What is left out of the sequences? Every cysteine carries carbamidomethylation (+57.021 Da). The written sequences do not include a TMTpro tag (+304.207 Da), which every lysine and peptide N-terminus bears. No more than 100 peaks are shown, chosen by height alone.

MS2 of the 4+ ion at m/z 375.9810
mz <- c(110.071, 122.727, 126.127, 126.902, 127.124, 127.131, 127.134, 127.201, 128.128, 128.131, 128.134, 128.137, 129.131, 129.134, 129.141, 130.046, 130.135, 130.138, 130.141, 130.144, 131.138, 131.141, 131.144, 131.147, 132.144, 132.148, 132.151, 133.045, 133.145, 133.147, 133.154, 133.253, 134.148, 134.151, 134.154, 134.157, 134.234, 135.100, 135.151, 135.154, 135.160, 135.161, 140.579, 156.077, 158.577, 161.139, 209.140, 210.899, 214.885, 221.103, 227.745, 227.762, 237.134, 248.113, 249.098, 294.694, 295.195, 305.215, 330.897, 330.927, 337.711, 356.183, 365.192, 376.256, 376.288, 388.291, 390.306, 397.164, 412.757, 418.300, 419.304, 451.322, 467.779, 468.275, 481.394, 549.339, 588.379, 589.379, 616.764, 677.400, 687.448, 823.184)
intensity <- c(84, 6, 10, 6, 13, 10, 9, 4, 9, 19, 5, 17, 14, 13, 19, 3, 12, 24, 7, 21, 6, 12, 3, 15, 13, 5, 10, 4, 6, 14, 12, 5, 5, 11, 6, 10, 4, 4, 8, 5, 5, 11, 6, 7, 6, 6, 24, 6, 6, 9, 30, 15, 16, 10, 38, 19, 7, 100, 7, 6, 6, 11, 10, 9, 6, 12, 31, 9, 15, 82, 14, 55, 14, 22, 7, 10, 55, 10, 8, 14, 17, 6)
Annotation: 110.071 (imm. H) | 126.127 (tag reporter) | 127.124 (tag reporter) | 127.131 (tag reporter) | 127.134 (tag reporter) | 128.128 (tag reporter) | 128.131 (tag reporter) | 128.134 (tag reporter) | 128.137 (tag reporter) | 129.131 (tag reporter) | 129.134 (tag reporter) | 129.141 (tag reporter) | 130.135 (tag reporter) | 130.138 (tag reporter) | 130.141 (tag reporter) | 130.144 (tag reporter) | 131.138 (tag reporter) | 131.141 (tag reporter) | 131.144 (tag reporter) | 131.147 (tag reporter) | 132.144 (tag reporter) | 132.148 (tag reporter) | 132.151 (tag reporter) | 133.145 (tag reporter) | 133.147 (tag reporter) | 133.154 (tag reporter) | 134.148 (tag reporter) | 134.151 (tag reporter) | 134.154 (tag reporter) | 134.157 (tag reporter) | 135.151 (tag reporter) | 135.154 (tag reporter) | 135.160 (tag reporter) | 135.161 (tag reporter) | 209.140 (int(HV-CO)) | 237.134 (int(HV)) | 294.694 (y2^2+) | 295.195 (y2^2+ isotope) | 305.215 (whole tag) | 365.192 (int(QHV)) | 390.306 (a1) | 397.164 (int(MQH)) | 412.757 (y4^2+) | 418.300 (b1) | 419.304 (b1 isotope) | 451.322 (y1) | 468.275 (y5-NH3^2+) | 549.339 (b2) | 588.379 (y2) | 589.379 (y2 isotope) | 677.400 (b3) | 687.448 (y3)
Hits:
1) LMQHVHK: near certain
Mods: only the fixed ones
Molecular formula: C55[13C]14H115N15[15N]4O15S
Share of listed intensity explained: 78%
Protein: Midasin (MDN1, Q9NU22)
Order not shown by the fragments: none

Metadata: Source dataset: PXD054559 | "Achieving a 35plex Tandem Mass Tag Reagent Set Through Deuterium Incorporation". The sample originates from Homo sapiens. Digestion was done with trypsin. Acquired with HCD fragmentation.